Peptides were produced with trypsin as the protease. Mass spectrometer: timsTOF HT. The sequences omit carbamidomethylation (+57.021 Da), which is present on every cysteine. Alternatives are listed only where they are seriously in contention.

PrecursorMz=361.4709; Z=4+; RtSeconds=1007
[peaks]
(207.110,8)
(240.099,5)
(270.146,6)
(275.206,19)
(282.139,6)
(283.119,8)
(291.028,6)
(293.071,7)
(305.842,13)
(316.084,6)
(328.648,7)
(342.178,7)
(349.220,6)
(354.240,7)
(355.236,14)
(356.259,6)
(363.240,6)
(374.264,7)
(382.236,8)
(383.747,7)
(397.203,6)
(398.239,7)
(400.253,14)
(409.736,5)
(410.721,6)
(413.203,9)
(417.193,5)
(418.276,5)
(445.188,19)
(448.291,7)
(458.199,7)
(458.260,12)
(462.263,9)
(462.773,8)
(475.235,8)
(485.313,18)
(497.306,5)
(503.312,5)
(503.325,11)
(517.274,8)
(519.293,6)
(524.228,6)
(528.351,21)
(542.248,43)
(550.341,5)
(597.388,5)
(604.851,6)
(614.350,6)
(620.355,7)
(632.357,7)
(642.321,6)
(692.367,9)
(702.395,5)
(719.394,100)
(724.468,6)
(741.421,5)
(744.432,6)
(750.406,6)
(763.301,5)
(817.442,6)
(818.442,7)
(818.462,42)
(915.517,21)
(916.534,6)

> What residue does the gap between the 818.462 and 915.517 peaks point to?
The observed gap, 97.055, agrees with the residue mass of proline (P), 97.053.

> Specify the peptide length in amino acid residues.
13 residues long.

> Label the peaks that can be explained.
270.146 b3-NH3, 275.206 y2, 305.842 y8 3+, 400.253 b4, 409.736 y7 2+, 413.203 internal PVSE, 458.260 y8 2+, 462.263 b9-NH3 2+, 485.313 y4-H2O, 503.325 y4, 528.351 b5, 542.248 internal PVSEE, 614.350 y5-H2O, 632.357 y5, 719.394 y6, 724.468 b7, 818.462 y7, 915.517 y8

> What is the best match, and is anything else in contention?
KASLKPVSEEVKK
P(correct): 0.99

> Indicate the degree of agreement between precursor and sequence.
Expected m/z 361.4699; deviation +2.8 ppm.